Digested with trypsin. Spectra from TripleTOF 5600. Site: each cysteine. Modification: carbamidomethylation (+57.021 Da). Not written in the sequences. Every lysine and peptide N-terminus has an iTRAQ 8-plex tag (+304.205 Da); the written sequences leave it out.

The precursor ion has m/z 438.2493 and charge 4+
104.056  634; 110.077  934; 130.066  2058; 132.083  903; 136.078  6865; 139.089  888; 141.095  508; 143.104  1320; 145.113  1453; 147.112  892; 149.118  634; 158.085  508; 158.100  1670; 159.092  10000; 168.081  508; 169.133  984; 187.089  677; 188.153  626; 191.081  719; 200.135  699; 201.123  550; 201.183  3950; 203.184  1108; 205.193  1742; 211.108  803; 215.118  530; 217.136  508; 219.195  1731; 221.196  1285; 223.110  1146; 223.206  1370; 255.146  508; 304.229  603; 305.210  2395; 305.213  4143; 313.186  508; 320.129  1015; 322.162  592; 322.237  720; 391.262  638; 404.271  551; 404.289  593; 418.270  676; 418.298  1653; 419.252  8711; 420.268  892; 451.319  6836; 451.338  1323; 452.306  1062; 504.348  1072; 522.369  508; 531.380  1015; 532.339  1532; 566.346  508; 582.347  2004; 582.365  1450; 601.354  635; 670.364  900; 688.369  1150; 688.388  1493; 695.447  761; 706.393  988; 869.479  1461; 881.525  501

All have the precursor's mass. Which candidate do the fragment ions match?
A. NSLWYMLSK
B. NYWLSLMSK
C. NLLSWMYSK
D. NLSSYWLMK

D = NLSSYWLMK.

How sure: confident
Assignments: 451.319 (y1+ +K), 582.365 (y2+ +M), 695.447 (y3+ +L), 881.525 (y4+ +W), 419.252 (b1+ +N), 532.339 (b2+ +L), 706.393 (b4+ +SS), 869.479 (b5+ +Y), 601.354 (b3-H2O+), 688.388 (b4-H2O+), 391.262 (a1+), 504.348 (a2+), 201.123 (int(LS)), 136.078 (immonium Y), 159.092 (immonium W), 305.213 (cleaved tag)